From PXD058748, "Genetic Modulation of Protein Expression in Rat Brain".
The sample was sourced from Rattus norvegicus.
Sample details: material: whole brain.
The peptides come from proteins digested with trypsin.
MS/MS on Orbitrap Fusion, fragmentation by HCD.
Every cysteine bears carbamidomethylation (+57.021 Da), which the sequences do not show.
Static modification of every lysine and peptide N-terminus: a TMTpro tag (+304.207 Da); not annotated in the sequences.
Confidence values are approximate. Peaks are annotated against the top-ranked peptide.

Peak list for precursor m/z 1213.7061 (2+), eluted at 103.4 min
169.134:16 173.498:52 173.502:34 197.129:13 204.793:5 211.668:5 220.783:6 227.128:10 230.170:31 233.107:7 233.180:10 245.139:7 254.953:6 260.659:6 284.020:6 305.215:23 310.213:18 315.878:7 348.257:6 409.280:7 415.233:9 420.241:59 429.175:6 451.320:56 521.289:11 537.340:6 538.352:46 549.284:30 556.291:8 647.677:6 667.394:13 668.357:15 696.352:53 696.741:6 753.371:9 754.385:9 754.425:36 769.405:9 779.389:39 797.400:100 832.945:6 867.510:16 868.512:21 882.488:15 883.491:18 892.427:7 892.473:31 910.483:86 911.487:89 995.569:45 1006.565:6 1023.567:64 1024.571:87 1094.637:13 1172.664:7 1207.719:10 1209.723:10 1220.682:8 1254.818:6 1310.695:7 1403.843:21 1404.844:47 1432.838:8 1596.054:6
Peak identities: 797.400 (b4) | 911.487 (b5 isotope) | 910.483 (b5) | 1023.567 (b6) | 420.241 (b1) | 451.320 (y1) | 696.352 (b3) | 538.352 (y2) | 995.569 (y7) | 779.389 (b4-H2O) | 754.425 (y4) | 892.473 (b5-H2O) | 549.284 (b2) | 305.215 (tag ion) | 1403.843 (y11) | 310.213 (internal IPV) | 867.510 (y5) | 169.134 (internal PV-CO) | 882.488 (a5) | 668.357 (a3) | 667.394 (y3) | 1094.637 (y8) | 197.129 (internal PV) | 521.289 (a2) | 1207.719 (y9) | 769.405 (a4) | 409.280 (internal PVLV) | 537.340 (internal PVLVGA)
First choice: DEFTIIPVLVGALSESK [near certain]
Formula: C99[13C]14H186N20[15N]4O33
Monoisotopic mass: 2425.3965 Da
Precursor mass error: +0.5 ppm
Explained intensity: 66%
Backbone bonds with an ion: 14 of 16
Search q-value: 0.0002